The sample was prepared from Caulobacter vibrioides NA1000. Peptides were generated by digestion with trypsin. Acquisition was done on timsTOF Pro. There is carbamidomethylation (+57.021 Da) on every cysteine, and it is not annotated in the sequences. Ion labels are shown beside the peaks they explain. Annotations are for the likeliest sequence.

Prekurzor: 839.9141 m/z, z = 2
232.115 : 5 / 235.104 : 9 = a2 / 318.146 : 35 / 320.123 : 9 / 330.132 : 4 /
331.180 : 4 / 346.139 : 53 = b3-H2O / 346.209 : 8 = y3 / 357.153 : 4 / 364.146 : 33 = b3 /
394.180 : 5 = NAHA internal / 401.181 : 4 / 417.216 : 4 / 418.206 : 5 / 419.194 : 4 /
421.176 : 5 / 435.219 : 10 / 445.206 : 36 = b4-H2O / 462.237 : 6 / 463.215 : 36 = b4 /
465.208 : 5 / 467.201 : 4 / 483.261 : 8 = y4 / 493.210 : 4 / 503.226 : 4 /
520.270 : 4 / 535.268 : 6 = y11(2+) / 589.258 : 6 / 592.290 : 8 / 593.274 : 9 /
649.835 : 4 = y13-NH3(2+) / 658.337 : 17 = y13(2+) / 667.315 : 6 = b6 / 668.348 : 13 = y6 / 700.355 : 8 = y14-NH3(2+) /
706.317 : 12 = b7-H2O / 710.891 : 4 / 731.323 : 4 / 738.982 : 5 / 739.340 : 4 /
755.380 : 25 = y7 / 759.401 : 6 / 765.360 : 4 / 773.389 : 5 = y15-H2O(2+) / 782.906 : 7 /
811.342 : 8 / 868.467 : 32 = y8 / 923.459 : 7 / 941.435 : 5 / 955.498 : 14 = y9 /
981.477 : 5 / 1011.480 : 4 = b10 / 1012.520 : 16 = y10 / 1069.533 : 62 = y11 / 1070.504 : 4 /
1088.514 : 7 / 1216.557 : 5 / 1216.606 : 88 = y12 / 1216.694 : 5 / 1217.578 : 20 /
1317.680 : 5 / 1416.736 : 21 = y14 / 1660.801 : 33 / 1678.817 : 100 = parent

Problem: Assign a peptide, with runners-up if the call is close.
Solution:
* DFTVFGGSLSNAHAQK - very high

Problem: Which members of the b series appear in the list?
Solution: b3, b4, b6 and b10.

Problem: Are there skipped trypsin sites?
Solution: None were missed.

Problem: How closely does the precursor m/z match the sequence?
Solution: Calculated m/z 839.9128 implies an error of +1.5 ppm.

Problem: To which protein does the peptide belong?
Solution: Propionyl-CoA carboxylase beta chain (CCNA_02054, A0A0H3CB02), residues 92 to 107.